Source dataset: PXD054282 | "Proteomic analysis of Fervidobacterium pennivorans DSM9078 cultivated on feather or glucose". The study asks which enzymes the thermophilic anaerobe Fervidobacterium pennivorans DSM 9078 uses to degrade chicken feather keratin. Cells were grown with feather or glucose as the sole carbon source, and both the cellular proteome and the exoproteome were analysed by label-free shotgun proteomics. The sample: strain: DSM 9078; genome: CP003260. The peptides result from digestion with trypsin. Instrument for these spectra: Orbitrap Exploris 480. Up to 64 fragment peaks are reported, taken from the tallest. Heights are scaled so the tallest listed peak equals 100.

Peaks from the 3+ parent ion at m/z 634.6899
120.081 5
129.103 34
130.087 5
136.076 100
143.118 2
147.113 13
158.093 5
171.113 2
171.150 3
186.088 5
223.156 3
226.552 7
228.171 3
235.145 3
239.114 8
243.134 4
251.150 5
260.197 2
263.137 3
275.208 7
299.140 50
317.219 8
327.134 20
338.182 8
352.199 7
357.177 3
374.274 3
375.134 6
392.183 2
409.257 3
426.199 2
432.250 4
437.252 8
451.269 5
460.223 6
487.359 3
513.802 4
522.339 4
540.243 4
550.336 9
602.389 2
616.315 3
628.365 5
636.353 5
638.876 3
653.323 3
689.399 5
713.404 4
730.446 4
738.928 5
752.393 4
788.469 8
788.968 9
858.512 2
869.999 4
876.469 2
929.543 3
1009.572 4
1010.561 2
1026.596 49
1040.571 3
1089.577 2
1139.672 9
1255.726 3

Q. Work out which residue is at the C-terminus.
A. K, that is, lysine.

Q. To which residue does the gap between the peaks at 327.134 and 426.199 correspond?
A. A difference of 99.065 is observed; it matches valine (V), residue mass 99.068.

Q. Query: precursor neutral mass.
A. 1901.048 Da, calculated as (m/z − 1.00728) × 3.

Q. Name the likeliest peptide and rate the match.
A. YYVVTHLPAQQDIVKK
Match confidence: very high

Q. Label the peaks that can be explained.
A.
* 129.10 = y1-H2O
* 130.09 = y1-NH3
* 136.08 = imm Y
* 147.11 = y1
* 223.16 = int HL-CO
* 228.17 = int VK
* 235.15 = int YV-CO
* 239.11 = int TH
* 251.15 = int HL
* 263.14 = int YV
* 275.21 = y2
* 299.14 = a2
* 327.13 = b2
* 338.18 = int VTH
* 352.20 = int THL
* 357.18 = int QDI
* 374.27 = y3
* 426.20 = b3
* 437.25 = int VVTH
* 451.27 = int VTHL
* 487.36 = y4
* 513.80 = y9^2+
* 540.24 = int PAQQD
* 602.39 = y5
* 638.88 = y11^2+
* 653.32 = int PAQQDI
* 689.40 = y12^2+
* 730.45 = y6
* 738.93 = y13^2+
* 788.47 = y14^2+
* 788.97 = y14^2+ isotope
* 858.51 = y7
* 870.00 = y15^2+
* 876.47 = b7
* 929.54 = y8
* 1009.57 = y9-NH3
* 1026.60 = y9
* 1139.67 = y10

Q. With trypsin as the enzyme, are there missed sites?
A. Total missed: 1 (after K15).

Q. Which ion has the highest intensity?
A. The ion at m/z 136.076 is imm Y, corresponding to the immonium ion of tyrosine.

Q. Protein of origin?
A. tRNA (guanine-N(1)-)-methyltransferase C-terminal domain-containing protein (Ferpe_0926, H9UBZ4), residues 46 to 61.